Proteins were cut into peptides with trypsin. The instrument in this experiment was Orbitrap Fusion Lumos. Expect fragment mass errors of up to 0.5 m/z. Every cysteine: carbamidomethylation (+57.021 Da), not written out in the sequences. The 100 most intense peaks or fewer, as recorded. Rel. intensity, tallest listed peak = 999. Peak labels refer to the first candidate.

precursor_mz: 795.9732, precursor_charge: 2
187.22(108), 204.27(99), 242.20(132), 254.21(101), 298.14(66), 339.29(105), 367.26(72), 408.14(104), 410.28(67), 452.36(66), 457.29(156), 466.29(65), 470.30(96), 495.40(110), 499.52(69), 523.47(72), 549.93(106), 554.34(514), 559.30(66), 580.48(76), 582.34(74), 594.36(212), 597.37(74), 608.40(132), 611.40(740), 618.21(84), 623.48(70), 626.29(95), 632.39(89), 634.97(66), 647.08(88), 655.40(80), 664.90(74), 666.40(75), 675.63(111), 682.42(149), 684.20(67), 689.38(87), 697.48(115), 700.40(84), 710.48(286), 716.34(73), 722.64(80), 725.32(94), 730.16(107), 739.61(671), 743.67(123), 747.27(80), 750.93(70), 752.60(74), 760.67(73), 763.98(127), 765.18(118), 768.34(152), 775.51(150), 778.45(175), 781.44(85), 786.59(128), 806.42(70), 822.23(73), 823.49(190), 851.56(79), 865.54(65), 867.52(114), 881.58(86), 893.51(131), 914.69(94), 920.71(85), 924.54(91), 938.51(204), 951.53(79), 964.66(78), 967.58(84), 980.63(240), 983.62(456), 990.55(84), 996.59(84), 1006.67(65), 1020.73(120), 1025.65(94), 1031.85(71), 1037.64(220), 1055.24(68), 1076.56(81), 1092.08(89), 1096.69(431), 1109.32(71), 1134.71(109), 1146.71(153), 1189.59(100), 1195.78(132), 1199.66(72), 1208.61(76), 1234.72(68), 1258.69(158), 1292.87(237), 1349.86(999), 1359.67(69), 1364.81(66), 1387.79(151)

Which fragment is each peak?
- 204.27: y2
- 242.20: b2
- 457.29: y5
- 495.40: b5
- 554.34: y6
- 580.48: a6
- 594.36: y7-NH3
- 608.40: b6
- 611.40: y7
- 647.08: y13(2+)
- 675.63: y14(2+)
- 710.48: y8
- 739.61: y15(2+)
- 768.34: b7
- 806.42: y9-NH3
- 823.49: y9
- 881.58: b8
- 980.63: b9
- 983.62: y10
- 1037.64: b10
- 1096.69: y11
- 1134.71: b11
- 1195.78: y12
- 1292.87: y13
- 1349.86: y14
- 1387.79: b14

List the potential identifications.
1. IKGPVLCLVGPPGVGK (prob. 99%)

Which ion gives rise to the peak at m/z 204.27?
m/z 204.27 represents y2, namely the last 2 residues (GK), charge 1+.

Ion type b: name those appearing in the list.
b2, b5, b6, b7, b8, b9, b10, b11 and b14.

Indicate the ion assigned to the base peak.
The identity of the m/z 1349.86 peak is y14: the last 14 residues (GPVLCLVGPPGVGK), charge 1+.

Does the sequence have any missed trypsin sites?
The chain stayed uncut after K2, which makes 1.